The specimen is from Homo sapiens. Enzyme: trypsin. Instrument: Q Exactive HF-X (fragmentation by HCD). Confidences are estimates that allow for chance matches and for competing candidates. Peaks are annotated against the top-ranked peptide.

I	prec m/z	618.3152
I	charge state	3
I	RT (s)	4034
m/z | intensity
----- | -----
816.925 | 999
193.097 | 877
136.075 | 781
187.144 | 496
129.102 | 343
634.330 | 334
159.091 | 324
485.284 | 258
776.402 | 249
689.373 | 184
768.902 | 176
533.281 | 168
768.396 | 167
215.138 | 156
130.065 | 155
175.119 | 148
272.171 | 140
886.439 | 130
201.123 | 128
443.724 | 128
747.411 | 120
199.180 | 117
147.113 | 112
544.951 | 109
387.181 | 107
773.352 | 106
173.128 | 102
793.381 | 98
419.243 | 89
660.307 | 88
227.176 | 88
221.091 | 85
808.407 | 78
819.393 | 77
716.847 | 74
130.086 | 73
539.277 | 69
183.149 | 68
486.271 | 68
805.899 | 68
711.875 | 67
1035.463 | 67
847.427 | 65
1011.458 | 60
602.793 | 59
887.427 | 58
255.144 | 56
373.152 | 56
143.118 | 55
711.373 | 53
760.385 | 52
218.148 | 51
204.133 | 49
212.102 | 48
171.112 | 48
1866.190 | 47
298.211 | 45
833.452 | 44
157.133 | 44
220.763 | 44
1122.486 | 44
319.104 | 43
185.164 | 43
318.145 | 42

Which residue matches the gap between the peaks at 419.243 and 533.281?
Gap: 114.038 | Match: asparagine (N) | Residue mass: 114.043

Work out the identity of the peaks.
Y immonium 136.075, y1 175.119, LT-CO internal 187.144, a2 193.097, LL-CO internal 199.180, PN internal 212.102, LT internal 215.138, b2 221.091, LL internal 227.176, y2-NH3 255.144, y2 272.171, b3 318.145, y3 419.243, y8-H2O++ 486.271, y4 533.281, y13+++ 544.951, y5 634.330, y11++ 711.373, y11++ M+1 711.875, y6 747.411, y12++ 768.396, y12++ M+1 768.902, PNERFE internal 773.352, y13-NH3++ 808.407, y13++ 816.925

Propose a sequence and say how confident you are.
#1 GYPNERFELLTNFPR - 99%